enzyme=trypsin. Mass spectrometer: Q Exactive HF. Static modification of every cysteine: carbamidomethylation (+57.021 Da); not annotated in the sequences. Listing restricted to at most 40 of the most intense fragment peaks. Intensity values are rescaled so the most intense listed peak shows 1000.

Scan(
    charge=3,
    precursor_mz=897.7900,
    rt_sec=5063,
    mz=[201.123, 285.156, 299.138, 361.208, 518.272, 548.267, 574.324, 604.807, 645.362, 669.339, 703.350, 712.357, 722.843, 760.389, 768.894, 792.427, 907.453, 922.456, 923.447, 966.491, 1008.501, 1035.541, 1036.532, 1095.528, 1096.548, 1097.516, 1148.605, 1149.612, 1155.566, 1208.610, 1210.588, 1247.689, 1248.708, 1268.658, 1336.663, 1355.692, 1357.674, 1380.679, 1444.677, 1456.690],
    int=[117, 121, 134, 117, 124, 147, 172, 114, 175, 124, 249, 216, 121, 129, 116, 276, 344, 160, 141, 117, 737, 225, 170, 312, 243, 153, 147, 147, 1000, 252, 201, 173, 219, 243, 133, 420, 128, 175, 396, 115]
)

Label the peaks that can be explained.
  361.208 y3
  574.324 y5
  645.362 y6
  792.427 y7
  907.453 y8
  1008.501 y9
  1155.566 y10
  1268.658 y11
  1355.692 y12
  966.491 b8
  1095.528 b9
  548.267 b9(2+)
  1208.610 b10
  604.807 b10(2+)
  1336.663 b11
  712.357 b12(2+)
  768.894 b13(2+)
  669.339 y12-H2O(2+)
  703.350 b12-H2O(2+)
  760.389 b13-NH3(2+)
  201.123 internal SL
  285.156 internal ANV

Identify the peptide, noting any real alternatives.
LKHELTDEELQSLFTN(deam)FANVVDK
How sure: 99%